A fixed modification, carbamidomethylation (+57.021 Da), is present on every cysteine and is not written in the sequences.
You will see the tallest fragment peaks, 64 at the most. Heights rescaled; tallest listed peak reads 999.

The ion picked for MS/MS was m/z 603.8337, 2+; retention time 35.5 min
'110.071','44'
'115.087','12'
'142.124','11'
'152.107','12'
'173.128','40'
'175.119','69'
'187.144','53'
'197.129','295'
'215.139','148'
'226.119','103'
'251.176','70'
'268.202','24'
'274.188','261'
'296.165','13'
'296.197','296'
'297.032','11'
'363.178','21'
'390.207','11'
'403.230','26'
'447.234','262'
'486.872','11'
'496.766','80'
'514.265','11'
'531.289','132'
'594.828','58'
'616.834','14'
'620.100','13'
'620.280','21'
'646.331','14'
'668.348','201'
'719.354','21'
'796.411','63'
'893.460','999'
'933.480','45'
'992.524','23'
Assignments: 893.460 (y7); 296.197 (b3-H2O); 197.129 (b2-H2O); 447.234 (y7++); 274.188 (y2); 668.348 (y5); 215.139 (b2); 531.289 (y4); 226.119 (int PQ); 496.766 (y8++); 175.119 (y1); 796.411 (y6); 594.828 (precursor-H2O++); 187.144 (a2); 933.480 (b8); 110.071 (Imm-H); 403.230 (y3); 992.524 (y8); 363.178 (int PQH); 620.280 (int PQHQE); 514.265 (y4-NH3)
Sequences that fit: {"LTVPQHQEVR": "confident, 99%"}
Theoretical neutral mass: 1205.6517 Da
Precursor error: +1.0 ppm
Matched intensity: 92%
From protein: HCLS1-binding protein 3 (HS1BP3, Q53T59)
Protein positions: 22-31
Species: Homo sapiens
Residues the ladder does not order: L1-T2

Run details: The sample comes from Homo sapiens. Precursor fragmentation: HCD.